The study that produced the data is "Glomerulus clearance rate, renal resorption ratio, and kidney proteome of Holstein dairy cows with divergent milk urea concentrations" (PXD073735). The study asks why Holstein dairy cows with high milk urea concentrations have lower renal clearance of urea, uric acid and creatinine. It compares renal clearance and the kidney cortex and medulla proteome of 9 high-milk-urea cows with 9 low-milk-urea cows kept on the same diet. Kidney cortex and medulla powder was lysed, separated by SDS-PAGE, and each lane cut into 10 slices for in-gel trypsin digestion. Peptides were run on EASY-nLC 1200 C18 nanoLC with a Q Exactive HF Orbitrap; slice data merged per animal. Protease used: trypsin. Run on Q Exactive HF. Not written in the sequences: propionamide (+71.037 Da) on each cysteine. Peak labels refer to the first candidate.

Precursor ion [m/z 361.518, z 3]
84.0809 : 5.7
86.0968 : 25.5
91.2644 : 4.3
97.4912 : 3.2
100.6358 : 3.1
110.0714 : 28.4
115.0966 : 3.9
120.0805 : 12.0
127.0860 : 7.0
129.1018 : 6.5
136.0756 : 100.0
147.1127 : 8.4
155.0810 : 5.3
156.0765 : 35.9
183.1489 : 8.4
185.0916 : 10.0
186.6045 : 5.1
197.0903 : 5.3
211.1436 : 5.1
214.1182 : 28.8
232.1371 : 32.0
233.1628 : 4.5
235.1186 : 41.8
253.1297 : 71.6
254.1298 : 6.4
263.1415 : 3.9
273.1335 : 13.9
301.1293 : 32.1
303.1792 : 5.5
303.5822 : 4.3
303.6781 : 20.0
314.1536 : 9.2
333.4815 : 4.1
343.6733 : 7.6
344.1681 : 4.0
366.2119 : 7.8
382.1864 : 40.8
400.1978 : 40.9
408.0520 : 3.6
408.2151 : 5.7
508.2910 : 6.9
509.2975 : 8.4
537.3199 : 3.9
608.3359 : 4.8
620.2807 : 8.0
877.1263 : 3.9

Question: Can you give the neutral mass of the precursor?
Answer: From (m/z − 1.00728) × 3 we get 1081.532 Da.

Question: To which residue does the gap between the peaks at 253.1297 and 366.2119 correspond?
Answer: Spacing 113.0822 -> leucine or isoleucine (L/I), residue mass 113.0841.

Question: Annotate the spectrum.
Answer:
156.0765: y1 +H
253.1297: y2 +P
366.2119: y3 +I
232.1371: y4 2+ +P
301.1293: b2 +HY
400.1978: b3 +V
620.2807: b5 +YG
235.1186: y2-H2O
382.1864: b3-H2O
273.1335: a2
127.0860: GP-CO internal
155.0810: GP internal
183.1489: PI-CO internal
211.1436: PI internal
86.0968: imm L/I
110.0714: imm H
136.0756: imm Y

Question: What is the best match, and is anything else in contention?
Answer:
1. HYVYGPIPH	99%